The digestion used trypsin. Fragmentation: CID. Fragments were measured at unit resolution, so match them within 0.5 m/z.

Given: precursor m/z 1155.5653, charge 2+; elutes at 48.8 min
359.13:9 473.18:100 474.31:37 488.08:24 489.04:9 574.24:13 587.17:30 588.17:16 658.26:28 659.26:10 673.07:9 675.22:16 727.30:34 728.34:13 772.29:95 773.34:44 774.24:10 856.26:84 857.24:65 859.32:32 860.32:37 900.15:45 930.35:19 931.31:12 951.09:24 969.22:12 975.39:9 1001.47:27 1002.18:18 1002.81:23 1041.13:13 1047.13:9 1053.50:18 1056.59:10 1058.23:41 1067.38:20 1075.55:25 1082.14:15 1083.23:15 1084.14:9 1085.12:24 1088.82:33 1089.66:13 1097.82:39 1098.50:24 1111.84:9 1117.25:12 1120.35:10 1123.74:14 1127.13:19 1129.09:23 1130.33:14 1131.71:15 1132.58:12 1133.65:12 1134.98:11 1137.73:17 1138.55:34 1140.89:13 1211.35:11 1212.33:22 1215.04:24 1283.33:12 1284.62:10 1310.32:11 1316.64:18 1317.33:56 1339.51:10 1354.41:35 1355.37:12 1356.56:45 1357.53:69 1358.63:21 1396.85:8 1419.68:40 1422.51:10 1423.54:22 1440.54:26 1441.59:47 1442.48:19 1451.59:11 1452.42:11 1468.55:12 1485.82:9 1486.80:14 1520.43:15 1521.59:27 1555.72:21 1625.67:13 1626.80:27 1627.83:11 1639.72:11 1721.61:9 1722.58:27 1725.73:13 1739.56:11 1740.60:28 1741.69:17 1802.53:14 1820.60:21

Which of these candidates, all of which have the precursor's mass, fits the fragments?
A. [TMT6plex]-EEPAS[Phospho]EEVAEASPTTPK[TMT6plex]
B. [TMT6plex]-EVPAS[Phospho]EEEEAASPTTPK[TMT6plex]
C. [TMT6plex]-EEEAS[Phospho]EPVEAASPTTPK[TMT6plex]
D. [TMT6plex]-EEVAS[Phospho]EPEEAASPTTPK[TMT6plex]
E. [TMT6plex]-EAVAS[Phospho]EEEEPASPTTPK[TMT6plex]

Answer: D, [TMT6plex]-EEVAS[Phospho]EPEEAASPTTPK[TMT6plex].

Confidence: high
Peak annotations: 473.18 -> y2, 574.24 -> y3, 675.22 -> y4, 772.29 -> y5, 859.32 -> y6, 930.35 -> y7, 1001.47 -> y8, 1356.56 -> y11, 488.08 -> b2, 587.17 -> b3, 658.26 -> b4, 1451.59 -> b11, 1625.67 -> y14-H3PO4, 727.30 -> b5-H3PO4, 856.26 -> b6-H3PO4, 1211.35 -> b9-H3PO4, 1440.54 -> b12-H3PO4, 1520.43 -> b12-H2O, 1423.54 -> a11, 359.13 -> b1 or y1-NH3, 474.31 -> y2 13C, 489.04 -> b2 13C, 659.26 -> b4 13C, 728.34 -> b5-H3PO4 13C, 773.34 -> y5 13C, 931.31 -> y7 13C, 1452.42 -> b11 13C